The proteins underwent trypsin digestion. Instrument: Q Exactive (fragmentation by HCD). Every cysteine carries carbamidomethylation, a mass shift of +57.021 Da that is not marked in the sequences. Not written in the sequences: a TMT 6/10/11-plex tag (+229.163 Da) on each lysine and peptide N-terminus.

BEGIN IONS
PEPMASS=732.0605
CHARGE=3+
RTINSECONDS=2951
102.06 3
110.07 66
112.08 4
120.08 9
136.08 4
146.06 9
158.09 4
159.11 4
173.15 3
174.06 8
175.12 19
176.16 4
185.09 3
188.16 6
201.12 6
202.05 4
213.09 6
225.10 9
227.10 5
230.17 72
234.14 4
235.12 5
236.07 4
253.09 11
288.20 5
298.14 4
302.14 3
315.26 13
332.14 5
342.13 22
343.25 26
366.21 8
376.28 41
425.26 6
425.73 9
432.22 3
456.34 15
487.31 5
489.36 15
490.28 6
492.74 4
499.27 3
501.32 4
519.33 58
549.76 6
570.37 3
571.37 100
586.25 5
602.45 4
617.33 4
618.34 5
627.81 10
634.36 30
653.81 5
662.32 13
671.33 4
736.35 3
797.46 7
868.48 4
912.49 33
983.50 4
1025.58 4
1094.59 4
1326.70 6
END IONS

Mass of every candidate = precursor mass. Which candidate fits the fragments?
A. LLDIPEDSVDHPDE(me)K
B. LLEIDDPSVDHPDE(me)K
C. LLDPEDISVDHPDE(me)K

C, sequence LLDPEDISVDHPDE(me)K. Match counts for b and y ions: 11 for A, 10 for B and 13 for C.

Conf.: 90%
Labelled peaks:
* 571.37 = b3
* 230.17 = tag ion
* 110.07 = Imm-H
* 519.33 = y2
* 376.28 = y1
* 912.49 = b6
* 634.36 = y3
* 343.25 = b1
* 342.13 = DPE internal
* 456.34 = b2
* 315.26 = a1
* 253.09 = DH internal
* 425.73 = y5-H2O++
* 225.10 = DH-CO internal
* 366.21 = y4++
* 797.46 = b5
* 213.09 = DP internal
* 1326.70 = b10
* 201.12 = IS internal
* 235.12 = HP internal
* 227.10 = PE internal
* 868.48 = y5
* 1025.58 = b7
* 983.50 = y6
* 501.32 = y2-H2O
* 617.33 = y3-NH3
* 1094.59 = b8-H2O
* 102.06 = Imm-E
* 185.09 = DP-CO internal
* 302.14 = SVD internal